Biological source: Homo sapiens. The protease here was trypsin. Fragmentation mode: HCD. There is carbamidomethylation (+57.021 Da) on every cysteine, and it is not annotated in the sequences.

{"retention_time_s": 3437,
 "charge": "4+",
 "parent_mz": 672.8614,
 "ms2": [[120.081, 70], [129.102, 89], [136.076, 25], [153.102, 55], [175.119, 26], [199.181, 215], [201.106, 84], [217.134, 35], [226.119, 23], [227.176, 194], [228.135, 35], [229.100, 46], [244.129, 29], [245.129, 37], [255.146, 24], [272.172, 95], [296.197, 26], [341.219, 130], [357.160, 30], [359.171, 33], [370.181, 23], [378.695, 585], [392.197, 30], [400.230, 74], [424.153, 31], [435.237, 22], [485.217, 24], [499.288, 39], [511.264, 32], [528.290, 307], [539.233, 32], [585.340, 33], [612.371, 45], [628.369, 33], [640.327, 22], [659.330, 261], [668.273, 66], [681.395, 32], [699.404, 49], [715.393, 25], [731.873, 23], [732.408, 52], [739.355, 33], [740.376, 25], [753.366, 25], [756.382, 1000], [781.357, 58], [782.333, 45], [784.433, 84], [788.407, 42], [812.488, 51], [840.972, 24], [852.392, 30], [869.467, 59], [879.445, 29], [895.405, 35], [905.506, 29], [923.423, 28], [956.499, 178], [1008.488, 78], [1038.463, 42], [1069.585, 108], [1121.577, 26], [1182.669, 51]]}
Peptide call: ILNPFFM(ox)EIAADKLLSLPMQQPR - 99%
Theoretical neutral mass: 2687.4179 Da | Precursor error: -0.5 ppm | Share of listed intensity explained: 85% | Bonds covered: 17 of 22 | Source protein: CMP-N-acetylneuraminate-beta-galactosamide-alpha-2,3-sialyltransferase 4 (ST3GAL4, Q11206) | Neutral mass: 2687.416 Da
Peak assignments: 120.081 = Imm-F; 175.119 = y1; 199.181 = a2; 201.106 = internal PM-CO; 217.134 = internal PF-CO; 226.119 = internal QP; 227.176 = b2; 228.135 = internal LN; 229.100 = internal PM; 244.129 = internal DK; 245.129 = internal PF; 255.146 = y2-NH3; 272.172 = y2; 341.219 = b3; 357.160 = internal PMQ; 359.171 = internal NPF; 370.181 = y6-NH3^2+; 378.695 = y6^2+; 392.197 = internal PFF; 400.230 = y3; 424.153 = internal FM(ox)E; 435.237 = y7^2+; 485.217 = internal PMQQ; 511.264 = y4-NH3; 528.290 = y4; 539.233 = internal PFFM(ox); 585.340 = b5; 659.330 = y5; 668.273 = internal PFFM(ox)E; 732.408 = b6; 739.355 = y6-NH3; 756.382 = y6; 781.357 = internal PFFM(ox)EI; 784.433 = y14^2+; 840.972 = y15^2+; 869.467 = y7; 879.445 = b7; 905.506 = y16^2+; 956.499 = y8; 1008.488 = b8; 1069.585 = y9; 1121.577 = b9; 1182.669 = y10